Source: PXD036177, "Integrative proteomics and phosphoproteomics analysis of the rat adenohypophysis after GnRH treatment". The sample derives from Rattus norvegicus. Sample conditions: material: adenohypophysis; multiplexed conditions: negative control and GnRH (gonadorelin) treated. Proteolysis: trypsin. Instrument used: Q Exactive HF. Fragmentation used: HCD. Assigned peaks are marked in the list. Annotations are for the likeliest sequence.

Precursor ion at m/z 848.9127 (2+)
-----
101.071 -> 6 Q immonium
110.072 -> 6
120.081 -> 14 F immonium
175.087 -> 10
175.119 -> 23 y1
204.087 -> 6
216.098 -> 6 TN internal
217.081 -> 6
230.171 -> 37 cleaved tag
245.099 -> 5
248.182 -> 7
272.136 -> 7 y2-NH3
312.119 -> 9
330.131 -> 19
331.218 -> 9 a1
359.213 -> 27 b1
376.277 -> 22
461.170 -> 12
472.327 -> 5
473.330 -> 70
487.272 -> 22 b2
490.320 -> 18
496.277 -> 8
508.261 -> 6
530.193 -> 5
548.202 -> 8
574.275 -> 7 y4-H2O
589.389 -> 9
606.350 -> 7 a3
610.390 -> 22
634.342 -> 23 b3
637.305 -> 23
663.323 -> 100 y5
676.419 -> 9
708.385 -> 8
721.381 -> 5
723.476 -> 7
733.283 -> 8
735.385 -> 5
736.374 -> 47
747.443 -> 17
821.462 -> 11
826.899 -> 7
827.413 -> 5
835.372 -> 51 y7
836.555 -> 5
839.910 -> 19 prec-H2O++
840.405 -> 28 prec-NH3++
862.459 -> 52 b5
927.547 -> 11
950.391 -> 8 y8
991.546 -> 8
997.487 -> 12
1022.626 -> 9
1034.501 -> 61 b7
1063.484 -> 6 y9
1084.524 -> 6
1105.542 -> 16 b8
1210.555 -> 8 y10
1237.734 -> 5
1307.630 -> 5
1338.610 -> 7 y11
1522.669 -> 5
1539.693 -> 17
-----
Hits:
- (tmt)-EQFLDGDAW(ox)TNR (confidence 75%)
Observed mass: 1695.811 Da